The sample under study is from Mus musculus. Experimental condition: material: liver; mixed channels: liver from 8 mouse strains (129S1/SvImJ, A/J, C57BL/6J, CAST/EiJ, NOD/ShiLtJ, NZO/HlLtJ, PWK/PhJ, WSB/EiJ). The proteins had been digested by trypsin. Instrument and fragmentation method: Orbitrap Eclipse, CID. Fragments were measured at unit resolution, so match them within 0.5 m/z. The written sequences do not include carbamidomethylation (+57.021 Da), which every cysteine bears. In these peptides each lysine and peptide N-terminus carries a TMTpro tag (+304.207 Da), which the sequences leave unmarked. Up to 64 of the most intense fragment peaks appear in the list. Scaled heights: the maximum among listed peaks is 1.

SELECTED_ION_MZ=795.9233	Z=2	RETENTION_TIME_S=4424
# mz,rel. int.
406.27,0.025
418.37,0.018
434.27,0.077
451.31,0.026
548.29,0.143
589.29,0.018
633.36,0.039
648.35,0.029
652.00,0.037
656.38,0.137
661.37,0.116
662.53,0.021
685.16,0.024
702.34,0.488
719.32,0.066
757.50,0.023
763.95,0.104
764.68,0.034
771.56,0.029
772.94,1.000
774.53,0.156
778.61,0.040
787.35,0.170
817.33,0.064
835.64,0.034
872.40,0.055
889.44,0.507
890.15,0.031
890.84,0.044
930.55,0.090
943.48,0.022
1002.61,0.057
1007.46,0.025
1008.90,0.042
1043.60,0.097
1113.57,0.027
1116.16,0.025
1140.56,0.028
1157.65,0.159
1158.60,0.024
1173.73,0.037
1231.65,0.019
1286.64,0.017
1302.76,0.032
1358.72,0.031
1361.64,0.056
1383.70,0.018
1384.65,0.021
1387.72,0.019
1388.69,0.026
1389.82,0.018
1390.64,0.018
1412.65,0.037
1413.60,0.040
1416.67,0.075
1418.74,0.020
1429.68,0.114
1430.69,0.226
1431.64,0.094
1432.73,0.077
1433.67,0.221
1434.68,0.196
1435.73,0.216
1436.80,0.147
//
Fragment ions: 406.27 is a(1) | 434.27 is b(1) | 548.29 is b(2) | 589.29 is y(5) | 633.36 is a(3) | 661.37 is b(3) | 662.53 is b(3) 13C | 702.34 is y(6) | 757.50 is b(4)-NH3 | 774.53 is b(4) | 817.33 is y(7) | 872.40 is b(5)-NH3 | 889.44 is b(5) | 930.55 is y(8) | 1002.61 is b(6) | 1043.60 is y(9) | 1140.56 is y(10)-NH3 | 1157.65 is y(10) | 1158.60 is y(10) 13C | 1231.65 is b(8) | 1302.76 is b(9) | 1388.69 is a(10) | 1416.67 is b(10)
Shortlist:
1) ENIIDLS[+27.9949]NANR, 0.85
Modified residues: formylation on S7 | Molecular formula: C60[13C]7H112N18[15N]2O24 | Theoretical neutral mass: 1589.8334 Da | Order not fixed by the main ion series: S7-N8